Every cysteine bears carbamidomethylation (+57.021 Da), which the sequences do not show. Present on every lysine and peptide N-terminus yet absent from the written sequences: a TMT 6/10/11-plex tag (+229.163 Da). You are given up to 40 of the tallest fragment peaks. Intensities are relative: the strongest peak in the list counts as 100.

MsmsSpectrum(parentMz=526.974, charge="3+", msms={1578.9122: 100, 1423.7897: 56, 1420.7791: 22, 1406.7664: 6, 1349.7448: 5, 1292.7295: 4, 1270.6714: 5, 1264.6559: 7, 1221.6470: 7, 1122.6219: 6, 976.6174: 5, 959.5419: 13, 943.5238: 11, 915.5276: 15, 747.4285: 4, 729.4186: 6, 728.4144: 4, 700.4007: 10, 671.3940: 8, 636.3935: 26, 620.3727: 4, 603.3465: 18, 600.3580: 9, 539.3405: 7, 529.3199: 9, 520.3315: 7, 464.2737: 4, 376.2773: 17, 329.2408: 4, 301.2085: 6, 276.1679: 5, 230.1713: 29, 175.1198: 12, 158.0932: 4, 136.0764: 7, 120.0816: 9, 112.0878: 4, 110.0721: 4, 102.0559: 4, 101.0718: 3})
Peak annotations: 1578.9122 (precursor), 230.1713 (whole tag), 636.3935 (y3), 603.3465 (b3-17), 376.2773 (y1), 915.5276 (a6), 959.5419 (y6), 943.5238 (b6), 700.4007 (b4-17), 136.0764 (imm(Y)), 539.3405 (y2), 301.2085 (b1), 464.2737 (b2), 112.0878 (imm(R-17)), 102.0559 (imm(E)), 620.3727 (b3), 747.4285 (y4-18)
Peptide: AYRPPEPYK
Conf.: almost certain, 99%
Modifications: only the fixed ones
Elemental formula: C69[13C]8H117N15[15N]2O18
Calculated mass: 1577.8972 Da
Share of listed intensity explained: 57%
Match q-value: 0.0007
From protein: Large ribosomal subunit protein uL6 (rplF, Q0K634)
Residues: 150-158
Protein's organism: Cupriavidus necator
Precursor neutral mass: 1577.900 Da

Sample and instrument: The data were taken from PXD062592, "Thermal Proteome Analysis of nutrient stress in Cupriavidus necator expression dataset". The sample was sourced from Cupriavidus necator H16. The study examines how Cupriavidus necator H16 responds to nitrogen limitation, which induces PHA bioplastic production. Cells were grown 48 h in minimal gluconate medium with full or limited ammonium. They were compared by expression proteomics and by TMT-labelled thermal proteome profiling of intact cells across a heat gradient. Digestion protease: trypsin. Spectra were acquired on Q Exactive. Charge deconvolution was applied to those fragments whose charge was readable.